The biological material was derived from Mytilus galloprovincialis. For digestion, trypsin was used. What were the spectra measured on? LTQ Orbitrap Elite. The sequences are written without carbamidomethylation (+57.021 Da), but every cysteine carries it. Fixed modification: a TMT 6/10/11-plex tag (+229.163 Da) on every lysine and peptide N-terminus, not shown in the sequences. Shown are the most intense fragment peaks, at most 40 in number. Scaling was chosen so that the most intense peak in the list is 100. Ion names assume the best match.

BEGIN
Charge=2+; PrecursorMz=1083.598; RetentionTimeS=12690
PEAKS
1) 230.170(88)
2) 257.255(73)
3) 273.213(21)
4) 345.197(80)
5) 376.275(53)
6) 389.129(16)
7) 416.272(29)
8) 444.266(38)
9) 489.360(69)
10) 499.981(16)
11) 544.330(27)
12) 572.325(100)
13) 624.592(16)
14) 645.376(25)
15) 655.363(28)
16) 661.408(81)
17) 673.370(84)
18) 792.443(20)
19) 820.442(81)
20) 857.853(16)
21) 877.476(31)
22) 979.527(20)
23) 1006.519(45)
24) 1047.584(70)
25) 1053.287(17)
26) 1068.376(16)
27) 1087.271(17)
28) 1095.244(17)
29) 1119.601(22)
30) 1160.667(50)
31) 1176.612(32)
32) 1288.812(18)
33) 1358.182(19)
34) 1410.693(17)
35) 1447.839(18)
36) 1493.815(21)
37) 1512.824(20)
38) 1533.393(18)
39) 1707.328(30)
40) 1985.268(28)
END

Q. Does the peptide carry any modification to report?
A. Negative.

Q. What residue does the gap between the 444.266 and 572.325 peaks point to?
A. Measured gap 128.059 versus residue mass 128.059: a match to glutamine (Q).

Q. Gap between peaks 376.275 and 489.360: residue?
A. The step is 113.085; leucine or isoleucine (L/I) has residue mass 113.084 and matches it.

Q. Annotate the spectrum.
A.
m/z 572.325: b3+
m/z 230.170: cleaved tag
m/z 673.370: b4+
m/z 820.442: b5+
m/z 661.408: y4+
m/z 345.197: b1+
m/z 1047.584: y8+
m/z 489.360: y2+
m/z 376.275: y1+
m/z 1160.667: y9+
m/z 1006.519: b6+
m/z 444.266: b2+
m/z 1176.612: b8+
m/z 877.476: y6+
m/z 416.272: a2+
m/z 655.363: b4-H2O+
m/z 544.330: a3+
m/z 645.376: a4+
m/z 1119.601: b7+
m/z 1493.815: y11+
m/z 792.443: a5+
m/z 389.129: TDGD internal

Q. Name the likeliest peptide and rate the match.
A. DVQTFWLGITDGDLK - confident, 99%